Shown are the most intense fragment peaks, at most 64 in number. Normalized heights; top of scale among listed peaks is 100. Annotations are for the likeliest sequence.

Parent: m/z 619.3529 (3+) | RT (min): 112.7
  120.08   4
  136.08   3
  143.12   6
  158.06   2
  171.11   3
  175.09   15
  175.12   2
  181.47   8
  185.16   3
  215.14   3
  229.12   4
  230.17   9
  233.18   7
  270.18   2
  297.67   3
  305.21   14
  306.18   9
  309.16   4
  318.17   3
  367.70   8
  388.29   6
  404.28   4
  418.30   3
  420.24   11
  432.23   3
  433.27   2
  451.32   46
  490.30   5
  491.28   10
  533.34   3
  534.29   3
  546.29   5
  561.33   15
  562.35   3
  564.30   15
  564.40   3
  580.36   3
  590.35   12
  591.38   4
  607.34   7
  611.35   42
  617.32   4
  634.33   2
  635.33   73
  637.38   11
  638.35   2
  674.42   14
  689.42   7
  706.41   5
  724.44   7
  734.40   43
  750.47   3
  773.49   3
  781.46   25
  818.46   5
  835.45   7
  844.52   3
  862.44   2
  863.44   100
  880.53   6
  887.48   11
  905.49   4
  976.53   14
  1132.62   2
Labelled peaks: 451.32 is y1 +K(+304.21), 611.35 is y2 +C(+57.02), 306.18 is y2^2+, 724.44 is y3 +L, 781.46 is y4 +G, 880.53 is y5 +V, 420.24 is b1 +(+304.21)-D, 564.30 is b3 +GS, 635.33 is b4 +A, 734.40 is b5 +V, 863.44 is b6 +E, 976.53 is b7 +I, 1132.62 is b9 +VG, 297.67 is y2-NH3^2+, 546.29 is b3-H2O, 617.32 is b4-H2O, 607.34 is a4, 706.41 is a5, 835.45 is a6, 143.12 is int AV-CO, 171.11 is int AV, 229.12 is int VE, 270.18 is int IVG, 305.21 is whole tag
What it could be:
- (+304.21)-DGSAVEIVGLC(+57.02)K(+304.21) (confidence 99%)
Modified residues: a TMTpro tag on the N-terminus, carbamidomethylation on C11 and a TMTpro tag on K12
Chemical formula: C68[13C]14H140N16[15N]4O25S
Theoretical neutral mass: 1855.0370 Da
Precursor error: -0.1 ppm
Intensity explained: 68%
Bond coverage: 10 of 11
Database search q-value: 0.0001
Protein match: Glycogen debranching enzyme (Agl, F8VPN4)
Position in protein: 1280-1291
Precursor neutral mass: 1855.037 Da
Residues whose order the peaks leave open: G2-S3

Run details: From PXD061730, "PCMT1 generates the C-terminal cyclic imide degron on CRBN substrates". Species listed for the study: Homo sapiens and Mus musculus. The sample: run type: fraction series; material: hippocampus; tmt channels: wild type and Crbn knockout mice (4 each); fraction: 7. The protein sample was treated with trypsin for digestion. Fragmentation by HCD; spectra measured on Orbitrap Eclipse.